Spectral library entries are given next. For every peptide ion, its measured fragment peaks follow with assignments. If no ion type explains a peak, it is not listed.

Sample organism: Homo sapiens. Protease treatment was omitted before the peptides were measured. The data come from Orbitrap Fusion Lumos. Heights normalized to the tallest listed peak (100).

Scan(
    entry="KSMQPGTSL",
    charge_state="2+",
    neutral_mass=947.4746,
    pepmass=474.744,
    peakList={104.05: (5, "immonium M"), 132.10: (79, "y1+"), 155.08: (16, "internal PG"), 171.08: (13, "internal TS-H2O"), 189.09: (15, "internal TS"), 191.08: (16, "internal SM-CO"), 201.12: (22, "y2-H2O+"), 216.13: (6, "b2+"), 219.08: (14, "internal SM"), 219.13: (100, "y2+"), 229.12: (12, "b4-H2O++"), 238.12: (17, "b4++"), 256.13: (30, "internal PGT"), 260.11: (14, "internal MQ"), 320.18: (12, "y3+"), 343.16: (17, "internal PGTS"), 347.14: (7, "internal SMQ"), 347.17: (6, "b3+"), 359.19: (5, "y4-H2O+"), 456.24: (46, "y5-H2O+"), 458.20: (42, "b4-NH3+"), 611.30: (5, "b6-H2O+"), 612.28: (5, "b6-NH3+"), 629.31: (43, "b6+"), 712.35: (67, "b7-H2O+"), 730.35: (75, "b7+"), 799.38: (56, "b8-H2O+"), 817.39: (63, "b8+")}
)
Chance of being right: 0.99

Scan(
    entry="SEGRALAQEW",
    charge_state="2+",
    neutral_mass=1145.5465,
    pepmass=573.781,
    peakList={159.09: (11, "immonium W"), 189.09: (6, "a2+"), 200.10: (3, "internal AQ"), 205.10: (33, "y1+"), 217.08: (5, "b2+"), 258.11: (3, "internal QE"), 316.13: (27, "y2-H2O+"), 329.14: (3, "internal AQE"), 334.14: (6, "y2+"), 430.20: (3, "b4+"), 444.19: (4, "y3-H2O+"), 501.24: (3, "b5+"), 516.21: (2, "y4-NH3+"), 533.24: (1, "y4+"), 586.33: (4, "a6+"), 614.32: (21, "b6+"), 657.37: (5, "a7+"), 667.35: (2, "b7-H2O+"), 685.36: (29, "b7+"), 785.43: (10, "a8+"), 813.42: (72, "b8+"), 913.45: (4, "y8-NH3+"), 914.47: (19, "a9+"), 925.44: (12, "b9-NH3+"), 930.48: (12, "y8+"), 942.46: (100, "b9+")}
)
Chance of being right: 0.99

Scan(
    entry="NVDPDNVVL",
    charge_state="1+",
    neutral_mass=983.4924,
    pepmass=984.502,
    peakList={186.12: (22, "a2+"), 214.12: (23, "b2+"), 313.19: (5, "internal NVV"), 327.13: (90, "internal PDN"), 328.11: (18, "internal DPD"), 329.14: (25, "b3+"), 398.20: (56, "a4+"), 408.19: (16, "b4-H2O+"), 409.17: (11, "b4-NH3+"), 426.20: (100, "b4+"), 427.18: (5, "internal VDPD"), 428.21: (4, "internal DNVV"), 442.16: (39, "internal DPDN"), 513.23: (16, "a5+"), 523.21: (20, "b5-H2O+"), 524.20: (11, "b5-NH3+"), 525.27: (18, "internal PDNVV"), 541.22: (57, "b5+"), 638.24: (28, "b6-NH3+"), 655.27: (16, "b6+"), 656.36: (4, "y6+"), 737.31: (24, "b7-NH3+"), 754.34: (22, "b7+")}
)
Chance of being right: 0.99

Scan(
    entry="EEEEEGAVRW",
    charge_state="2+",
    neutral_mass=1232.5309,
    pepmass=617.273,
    peakList={205.10: (4, "y1+"), 231.10: (17, "a2+"), 241.08: (42, "b2-H2O+"), 259.09: (34, "b2+"), 361.20: (30, "y2+"), 370.12: (24, "b3-H2O+"), 384.23: (3, "internal GAVR"), 388.13: (10, "b3+"), 460.27: (23, "y3+"), 499.17: (10, "b4-H2O+"), 531.30: (14, "y4+"), 588.32: (100, "y5+"), 628.21: (3, "b5-H2O+"), 685.23: (5, "b6-H2O+"), 699.36: (8, "y6-H2O+"), 717.37: (71, "y6+"), 828.40: (8, "y7-H2O+"), 846.41: (56, "y7+"), 957.44: (13, "y8-H2O+"), 975.45: (64, "y8+"), 1011.44: (7, "b9-H2O+"), 1029.45: (6, "b9+")}
)
Chance of being right: 0.99

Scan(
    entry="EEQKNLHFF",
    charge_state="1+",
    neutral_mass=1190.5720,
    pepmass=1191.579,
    peakList={101.07: (17, "immonium Q"), 110.07: (50, "immonium H"), 313.15: (27, "y2+"), 365.19: (75, "internal NLH"), 450.21: (98, "y3+"), 493.28: (22, "internal KNLH"), 512.26: (31, "internal NLHF"), 515.25: (22, "b4+"), 611.28: (98, "b5-H2O+"), 612.26: (40, "b5-NH3+"), 629.29: (75, "b5+"), 677.34: (34, "y5+"), 714.37: (27, "a6+"), 724.36: (50, "b6-H2O+"), 742.37: (41, "b6+"), 851.44: (64, "a7+"), 861.42: (72, "b7-H2O+"), 862.41: (29, "b7-NH3+"), 879.43: (100, "b7+"), 998.50: (44, "a8+"), 1008.49: (42, "b8-H2O+"), 1026.50: (62, "b8+")}
)
Chance of being right: 0.99